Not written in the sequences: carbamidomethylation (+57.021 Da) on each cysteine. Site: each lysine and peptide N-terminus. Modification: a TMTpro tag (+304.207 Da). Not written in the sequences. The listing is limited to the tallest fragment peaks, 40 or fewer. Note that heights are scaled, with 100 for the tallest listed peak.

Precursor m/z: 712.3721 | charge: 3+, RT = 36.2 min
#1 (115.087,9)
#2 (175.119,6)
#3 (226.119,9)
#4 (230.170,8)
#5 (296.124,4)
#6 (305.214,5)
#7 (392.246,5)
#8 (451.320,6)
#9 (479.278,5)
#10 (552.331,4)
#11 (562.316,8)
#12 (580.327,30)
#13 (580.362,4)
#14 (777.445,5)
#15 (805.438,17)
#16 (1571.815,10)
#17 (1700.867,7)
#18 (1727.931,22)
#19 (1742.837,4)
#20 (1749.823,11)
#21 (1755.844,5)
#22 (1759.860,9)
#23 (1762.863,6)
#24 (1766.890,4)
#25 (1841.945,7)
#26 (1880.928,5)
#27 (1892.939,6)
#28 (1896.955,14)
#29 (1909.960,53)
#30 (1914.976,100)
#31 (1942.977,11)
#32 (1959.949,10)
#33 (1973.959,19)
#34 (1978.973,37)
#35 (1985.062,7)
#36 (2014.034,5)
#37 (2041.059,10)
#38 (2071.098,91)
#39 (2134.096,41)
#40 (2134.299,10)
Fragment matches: {"175.12": "y1", "392.25": "b1", "1571.82": "b8", "1700.87": "b9", "1942.98": "b11-H2O", "305.21": "cleaved tag"}
Rank 1: SQMEEEKTEM[+15.9949]IR, tentative, 50% or SQM[+15.9949]EEEKTEMIR, speculative, 15%
These differ only in where the modification sits.
Precursor neutral mass: 2134.094 Da

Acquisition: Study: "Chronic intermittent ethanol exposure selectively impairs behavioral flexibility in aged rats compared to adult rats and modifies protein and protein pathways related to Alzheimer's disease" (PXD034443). The sample material stems from Rattus norvegicus. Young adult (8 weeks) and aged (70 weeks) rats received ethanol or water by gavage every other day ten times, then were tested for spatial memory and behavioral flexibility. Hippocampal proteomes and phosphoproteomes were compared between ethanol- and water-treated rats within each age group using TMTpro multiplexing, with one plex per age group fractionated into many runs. Proteolysis was carried out with trypsin. Instrument used: Q Exactive HF.